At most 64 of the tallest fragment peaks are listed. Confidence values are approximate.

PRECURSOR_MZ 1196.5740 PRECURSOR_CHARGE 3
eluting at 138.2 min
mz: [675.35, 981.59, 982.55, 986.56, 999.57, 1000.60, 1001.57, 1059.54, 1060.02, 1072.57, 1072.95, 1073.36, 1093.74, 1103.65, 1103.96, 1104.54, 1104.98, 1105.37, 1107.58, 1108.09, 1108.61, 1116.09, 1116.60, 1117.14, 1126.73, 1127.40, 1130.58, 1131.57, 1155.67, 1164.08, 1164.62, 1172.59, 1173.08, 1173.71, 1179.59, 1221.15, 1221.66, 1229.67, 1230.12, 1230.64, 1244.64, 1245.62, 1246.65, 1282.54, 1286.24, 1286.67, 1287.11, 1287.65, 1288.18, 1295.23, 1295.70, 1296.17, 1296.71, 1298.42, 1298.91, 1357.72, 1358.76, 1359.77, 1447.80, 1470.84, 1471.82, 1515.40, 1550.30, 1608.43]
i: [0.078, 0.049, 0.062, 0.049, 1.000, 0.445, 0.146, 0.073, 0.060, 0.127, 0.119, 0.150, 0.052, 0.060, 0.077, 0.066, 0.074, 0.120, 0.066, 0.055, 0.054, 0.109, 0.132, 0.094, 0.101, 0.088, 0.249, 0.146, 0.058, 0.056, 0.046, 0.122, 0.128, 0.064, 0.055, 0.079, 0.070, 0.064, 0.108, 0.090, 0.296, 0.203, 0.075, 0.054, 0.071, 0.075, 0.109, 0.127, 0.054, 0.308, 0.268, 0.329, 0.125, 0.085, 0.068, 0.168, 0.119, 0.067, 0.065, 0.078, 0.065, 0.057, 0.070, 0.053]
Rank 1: ADNNFNK(itraq8)EQQNAFYEILNMPNLNEEQR
Estimated confidence: fairly confident
Chemical formula: C147[13C]7H235N44[15N]O52S
Explained intensity: 46%
Cleavages seen: 6 of 26
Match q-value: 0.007
Organism: Staphylococcus aureus
Residues the ladder does not order: A1-E15, P20-L22, N23-R27
Ions assigned: y8 (999.57) | y8 iso1 (1000.60) | b19++ (1295.23) | y10 (1244.64) | y9 (1130.58) | y10 iso1 (1245.62) | y11 (1357.72) | y9 iso1 (1131.57) | b17++ (1172.59) | y11 iso1 (1358.76) | b16++ (1116.09) | y5 (675.35) | y12 (1470.84) | b15++ (1059.54) | y12 iso1 (1471.82) | b18++ (1229.67) | y8-H2O (981.59)

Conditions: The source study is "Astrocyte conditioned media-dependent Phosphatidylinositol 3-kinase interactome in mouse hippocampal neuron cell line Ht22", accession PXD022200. Sample source (organism): Mus musculus. Sample conditions: strain: Ht22; material: cells; extract: PI3K p85 immunoprecipitate; mixed channels: astrocyte conditioned media x3, cell-free media x3, blocking-peptide negative control. The peptides result from digestion with trypsin. The measurements used Orbitrap Fusion as the mass spectrometer and CID for fragmentation. Fragment masses are of low resolution, good to about 0.5 m/z.